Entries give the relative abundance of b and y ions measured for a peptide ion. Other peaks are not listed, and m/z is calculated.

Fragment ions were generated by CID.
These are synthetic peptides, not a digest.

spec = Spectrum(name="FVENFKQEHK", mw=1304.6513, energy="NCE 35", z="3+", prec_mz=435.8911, x=[247.144, 284.172, 383.200, 408.722, 465.743, 511.751, 530.265, 541.273, 579.799], I=[16.00, 3.00, 1.00, 1.00, 3.00, 4.00, 100.00, 1.00, 24.00], ann=["b2", "y2", "b6^2", "y6^2", "y7^2", "b8^2", "y8^2", "y4", "y9^2"])

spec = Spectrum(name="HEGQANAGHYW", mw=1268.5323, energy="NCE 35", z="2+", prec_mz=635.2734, x=[205.097, 267.109, 324.130, 368.160, 452.189, 505.219, 523.226, 533.228, 562.241, 566.744, 708.306, 747.321, 765.327, 818.358, 902.386, 946.417, 1003.438, 1065.450, 1132.481], I=[3.00, 16.00, 1.00, 22.00, 97.02, 6.00, 5.00, 100.00, 8.00, 1.00, 9.00, 7.00, 17.00, 7.00, 37.01, 2.00, 31.01, 2.00, 10.00], ann=["y1", "b2", "b3", "y2", "b4", "y3", "b5", "b10^2", "y4", "y10^2", "b7", "y6", "b8", "y7", "b9", "y8", "y9", "b10", "y10"])

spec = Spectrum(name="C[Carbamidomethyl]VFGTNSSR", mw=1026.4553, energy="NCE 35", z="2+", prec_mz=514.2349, x=[175.119, 232.117, 260.106, 262.151, 349.183, 384.685, 407.175, 434.220, 463.226, 464.196, 564.274, 565.244, 621.295, 679.287, 766.319, 768.363, 853.351], I=[4.23, 33.81, 28.17, 26.76, 2.82, 4.23, 15.49, 1.41, 7.04, 5.63, 4.23, 2.82, 32.40, 1.41, 74.66, 100.00, 2.82], ann=["y1", "y4^2", "b2", "y2", "y3", "y7^2", "b3", "y8^2", "y4", "b4", "y5", "b5", "y6", "b6", "b7", "y7", "b8"])

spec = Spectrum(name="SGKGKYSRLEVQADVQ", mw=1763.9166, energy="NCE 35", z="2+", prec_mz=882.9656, x=[458.272, 560.267, 603.336, 621.336, 659.336, 667.365, 702.883, 708.367, 718.381, 746.891, 760.397, 788.378, 809.931, 810.939, 839.450, 864.469, 977.553, 1106.595, 1144.596, 1205.664, 1307.659, 1333.722, 1404.759, 1492.775], I=[1.00, 2.00, 3.00, 1.00, 2.00, 12.00, 16.00, 1.00, 2.00, 3.00, 68.02, 3.00, 100.00, 15.00, 2.00, 3.00, 2.00, 9.00, 3.00, 11.00, 4.00, 4.00, 1.00, 2.00], ann=["b5", "y5", "b11^2", "b6", "y6", "b12^2", "b13^2", "b7", "y12^2", "y13^2", "b14^2", "y7", "b15^2", "y14^2", "y15^2", "b8", "b9", "b10", "y10", "b11", "y11", "b12", "b13", "y13"])

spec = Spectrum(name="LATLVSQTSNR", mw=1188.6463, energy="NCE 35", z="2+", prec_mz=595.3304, x=[175.119, 185.128, 286.176, 289.162, 376.194, 396.204, 399.260, 452.746, 477.242, 498.329, 503.270, 538.788, 585.361, 605.300, 692.332, 713.419, 791.401, 814.467, 901.499, 904.485, 1005.532, 1015.542], I=[1.00, 1.00, 8.00, 8.00, 16.00, 2.00, 11.00, 5.00, 25.00, 38.99, 33.01, 8.00, 22.00, 16.00, 100.00, 8.00, 45.00, 9.00, 7.00, 9.00, 8.00, 3.00], ann=["y1", "b2", "b3", "y2", "y3", "y7^2", "b4", "y8^2", "y4", "b5", "y9^2", "y10^2", "b6", "y5", "y6", "b7", "y7", "b8", "b9", "y8", "y9", "b10"])

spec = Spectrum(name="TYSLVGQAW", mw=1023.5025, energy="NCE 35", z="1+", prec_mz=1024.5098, x=[352.150, 404.193, 461.214, 465.234, 560.283, 564.303, 621.324, 673.367, 749.383, 760.399, 820.420], I=[2.00, 3.00, 10.00, 3.00, 15.00, 13.00, 26.00, 12.00, 26.00, 24.00, 100.00], ann=["b3", "y3", "y4", "b4", "y5", "b5", "b6", "y6", "b7", "y7", "b8"])

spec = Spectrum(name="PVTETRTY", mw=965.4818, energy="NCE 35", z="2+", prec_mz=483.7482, x=[182.081, 197.128, 283.129, 298.176, 342.687, 385.688, 393.211, 427.219, 439.230, 540.278, 669.320, 684.367, 770.368, 785.415, 869.436], I=[4.00, 25.00, 3.00, 6.00, 3.00, 3.00, 15.00, 7.00, 4.00, 17.00, 14.00, 4.00, 100.00, 6.00, 7.00], ann=["y1", "b2", "y2", "b3", "b6^2", "y6^2", "b7^2", "b4", "y3", "y4", "y5", "b6", "y6", "b7", "y7"])

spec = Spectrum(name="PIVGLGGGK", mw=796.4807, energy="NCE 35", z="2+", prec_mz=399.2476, x=[211.144, 310.213, 318.177, 367.234, 431.261, 480.318, 488.283, 587.351, 700.435], I=[29.00, 7.00, 4.00, 1.00, 2.00, 1.00, 24.00, 100.00, 9.00], ann=["b2", "b3", "y4", "b4", "y5", "b5", "y6", "y7", "y8"])

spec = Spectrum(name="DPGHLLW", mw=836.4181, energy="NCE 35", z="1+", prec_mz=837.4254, x=[407.167, 520.251, 568.324, 625.346, 633.336, 722.398], I=[3.00, 16.00, 4.00, 3.00, 64.01, 100.00], ann=["b4", "b5", "y4", "y5", "b6", "y6"])